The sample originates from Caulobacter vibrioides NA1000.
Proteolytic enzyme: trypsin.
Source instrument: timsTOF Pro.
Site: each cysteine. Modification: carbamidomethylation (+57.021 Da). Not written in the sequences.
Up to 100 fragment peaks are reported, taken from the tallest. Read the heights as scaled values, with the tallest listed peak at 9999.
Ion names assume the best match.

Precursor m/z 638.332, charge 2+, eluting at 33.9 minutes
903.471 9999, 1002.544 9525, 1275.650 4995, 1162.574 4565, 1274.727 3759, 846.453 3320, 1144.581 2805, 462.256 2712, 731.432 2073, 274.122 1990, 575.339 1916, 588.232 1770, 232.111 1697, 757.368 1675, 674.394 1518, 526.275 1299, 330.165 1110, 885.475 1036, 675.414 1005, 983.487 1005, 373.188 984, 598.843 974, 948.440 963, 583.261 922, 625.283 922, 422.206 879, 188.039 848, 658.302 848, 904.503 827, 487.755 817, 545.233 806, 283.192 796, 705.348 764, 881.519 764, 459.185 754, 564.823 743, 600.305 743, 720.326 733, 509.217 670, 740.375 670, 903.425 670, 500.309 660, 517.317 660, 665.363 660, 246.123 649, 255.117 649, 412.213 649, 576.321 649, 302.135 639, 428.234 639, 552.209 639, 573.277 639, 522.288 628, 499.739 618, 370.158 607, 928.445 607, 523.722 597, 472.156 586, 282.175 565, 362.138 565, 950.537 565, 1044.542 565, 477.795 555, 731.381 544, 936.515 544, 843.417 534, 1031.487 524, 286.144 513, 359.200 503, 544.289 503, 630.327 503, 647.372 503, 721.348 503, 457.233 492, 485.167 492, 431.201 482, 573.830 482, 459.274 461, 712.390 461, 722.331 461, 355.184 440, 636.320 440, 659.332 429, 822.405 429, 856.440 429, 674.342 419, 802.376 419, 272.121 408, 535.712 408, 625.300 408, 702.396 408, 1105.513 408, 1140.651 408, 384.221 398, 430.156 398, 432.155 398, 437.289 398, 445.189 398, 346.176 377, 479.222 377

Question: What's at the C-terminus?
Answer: Lysine, K.

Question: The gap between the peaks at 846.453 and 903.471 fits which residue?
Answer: The distance between the peaks is 57.018, which fits the residue mass of glycine (G), 57.021.

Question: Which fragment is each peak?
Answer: 462.256: y4+ | 575.339: y5+ | 731.432: y7+ | 846.453: y8+ | 903.471: y9+ | 1002.544: y10+ | 1162.574: y11+ | 274.122: b2+ | 373.188: b3+ | 545.233: b5+ | 885.475: y9-H2O+ | 1144.581: y11-H2O+ | 573.277: y11-NH3++ | 355.184: b3-H2O+ | 246.123: a2+ | 1275.650: precursor+ | 272.121: int(VGD) | 330.165: int(ITD) | 432.155: int(CVGD)

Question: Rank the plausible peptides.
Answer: LCVGDGVITDVK
Certainty: very high, 99%

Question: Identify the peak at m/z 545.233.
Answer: The annotation at m/z 545.233 is b5+, which stands for the first 5 residues (LCVGD), charge 1+.

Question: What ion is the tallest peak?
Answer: At m/z 903.471: y9+, corresponding to the last 9 residues (GDGVITDVK), charge 1+.